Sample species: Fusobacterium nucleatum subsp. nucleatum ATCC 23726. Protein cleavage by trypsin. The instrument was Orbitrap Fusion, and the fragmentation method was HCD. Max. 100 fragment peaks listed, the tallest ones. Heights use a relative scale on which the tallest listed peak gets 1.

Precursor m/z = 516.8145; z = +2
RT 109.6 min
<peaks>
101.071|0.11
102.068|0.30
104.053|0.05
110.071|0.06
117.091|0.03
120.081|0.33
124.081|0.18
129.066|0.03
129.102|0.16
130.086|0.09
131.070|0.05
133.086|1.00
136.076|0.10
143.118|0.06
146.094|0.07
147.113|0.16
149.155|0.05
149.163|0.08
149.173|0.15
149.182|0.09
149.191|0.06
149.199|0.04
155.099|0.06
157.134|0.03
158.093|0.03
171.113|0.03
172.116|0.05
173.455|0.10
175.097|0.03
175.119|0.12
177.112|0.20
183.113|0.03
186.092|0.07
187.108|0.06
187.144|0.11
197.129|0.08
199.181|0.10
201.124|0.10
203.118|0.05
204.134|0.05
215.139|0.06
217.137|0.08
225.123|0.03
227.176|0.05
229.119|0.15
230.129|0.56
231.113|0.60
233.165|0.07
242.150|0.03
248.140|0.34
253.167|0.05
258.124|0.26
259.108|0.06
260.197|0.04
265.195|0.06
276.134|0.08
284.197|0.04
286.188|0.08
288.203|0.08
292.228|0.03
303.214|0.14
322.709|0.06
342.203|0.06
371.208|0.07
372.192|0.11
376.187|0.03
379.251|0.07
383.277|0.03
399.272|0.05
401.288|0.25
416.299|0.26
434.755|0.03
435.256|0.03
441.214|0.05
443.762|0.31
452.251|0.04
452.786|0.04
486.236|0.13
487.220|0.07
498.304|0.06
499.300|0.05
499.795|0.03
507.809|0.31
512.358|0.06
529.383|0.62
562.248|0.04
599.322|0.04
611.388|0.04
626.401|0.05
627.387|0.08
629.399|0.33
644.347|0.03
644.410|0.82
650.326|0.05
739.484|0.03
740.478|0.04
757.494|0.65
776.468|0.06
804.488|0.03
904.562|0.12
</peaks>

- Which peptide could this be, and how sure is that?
  #1 QFLDLLRK: 99%

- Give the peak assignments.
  {"a1": 101.07, "immonium F": 120.08, "y1-H2O": 129.10, "y1-NH3": 130.09, "y1": 147.11, "internal LL-CO": 199.18, "internal LD-CO": 201.12, "internal LL": 227.18, "internal LD": 229.12, "a2": 248.14, "b2-H2O": 258.12, "b2-NH3": 259.11, "y4++": 265.20, "b2": 276.13, "y2-NH3": 286.19, "y2": 303.21, "y5++": 322.71, "internal LDL": 342.20, "b3-H2O": 371.21, "b3-NH3": 372.19, "internal FLD": 376.19, "y6++": 379.25, "internal LLR": 383.28, "y3-NH3": 399.27, "y3": 416.30, "b7-H2O++": 434.76, "b7-H2O++ M+1": 435.26, "b7++": 443.76, "y7++": 452.79, "b4-H2O": 486.24, "b4-NH3": 487.22, "internal DLLR": 498.30, "p-H2O++": 507.81, "y4-NH3": 512.36, "y4": 529.38, "b5-H2O": 599.32, "y5-H2O": 626.40, "y5-NH3": 627.39, "y5": 644.41, "y6-H2O": 739.48, "y6": 757.49, "y7": 904.56}

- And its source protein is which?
  META domain protein (HMPREF0397_1592, D5REF7), residues 115 to 122.